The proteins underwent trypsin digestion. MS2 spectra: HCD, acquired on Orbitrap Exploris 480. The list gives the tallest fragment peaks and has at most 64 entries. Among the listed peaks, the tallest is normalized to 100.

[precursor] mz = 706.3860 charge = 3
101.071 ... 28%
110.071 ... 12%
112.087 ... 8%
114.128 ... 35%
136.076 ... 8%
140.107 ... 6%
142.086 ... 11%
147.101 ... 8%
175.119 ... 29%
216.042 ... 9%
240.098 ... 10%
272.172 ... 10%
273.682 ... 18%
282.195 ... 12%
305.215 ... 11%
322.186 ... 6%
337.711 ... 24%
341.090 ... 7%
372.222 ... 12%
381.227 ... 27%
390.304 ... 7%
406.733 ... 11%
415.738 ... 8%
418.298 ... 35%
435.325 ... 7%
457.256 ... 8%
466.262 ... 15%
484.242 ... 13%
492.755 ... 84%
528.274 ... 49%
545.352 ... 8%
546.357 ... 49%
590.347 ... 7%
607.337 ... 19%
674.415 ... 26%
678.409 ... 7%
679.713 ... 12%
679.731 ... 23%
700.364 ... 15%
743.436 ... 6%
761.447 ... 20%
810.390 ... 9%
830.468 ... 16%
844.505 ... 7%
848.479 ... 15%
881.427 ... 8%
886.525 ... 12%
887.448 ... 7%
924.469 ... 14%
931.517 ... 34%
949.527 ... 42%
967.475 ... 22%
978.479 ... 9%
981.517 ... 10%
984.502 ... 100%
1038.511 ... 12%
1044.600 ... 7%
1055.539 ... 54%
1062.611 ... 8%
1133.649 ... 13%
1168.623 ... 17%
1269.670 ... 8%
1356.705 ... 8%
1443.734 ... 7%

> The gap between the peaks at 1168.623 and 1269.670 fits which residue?
The match is threonine (T): gap 101.047, residue mass 101.048.

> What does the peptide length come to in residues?
15 residues long.

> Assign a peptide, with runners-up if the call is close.
1. [+304.2071]-LQQSSTIAPY[+79.9663]VTLRR (prob. 99%)

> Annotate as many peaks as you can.
| m/z | ion |
|---|---|
| 175.119 | y1 |
| 545.352 | y4 |
| 887.448 | y6 |
| 984.502 | y7 |
| 492.755 | y7²⁺ |
| 1055.539 | y8 |
| 528.274 | y8²⁺ |
| 1168.623 | y9 |
| 1269.670 | y10 |
| 1356.705 | y11 |
| 1443.734 | y12 |
| 418.298 | b1 |
| 546.357 | b2 |
| 674.415 | b3 |
| 761.447 | b4 |
| 848.479 | b5 |
| 949.527 | b6 |
| 1062.611 | b7 |
| 1133.649 | b8 |
| 967.475 | y7-NH3 |
| 484.242 | y7-NH3²⁺ |
| 1038.511 | y8-NH3 |
| 743.436 | b4-H2O |
| 830.468 | b5-H2O |
| 931.517 | b6-H2O |
| 1044.600 | b7-H2O |
| 390.304 | a1 |
| 341.090 | int PY[+79.9663] |
| 810.390 | int PY[+79.9663]VTLR |
| 101.071 | immonium Q |
| 112.087 | immonium R-NH3 |
| 136.076 | immonium Y |
| 216.042 | immonium Y(ph) |
| 305.215 | whole tag |

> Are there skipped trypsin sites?
Cleavage did not occur after R14; the total is 1.

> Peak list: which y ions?
y1, y4, y6, y7, y8, y9, y10, y11 and y12.

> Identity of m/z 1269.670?
That peak, m/z 1269.670, is y10: the last 10 residues (TIAPYVTLRR), charge 1+.

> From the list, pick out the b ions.
b1, b2, b3, b4, b5, b6, b7 and b8.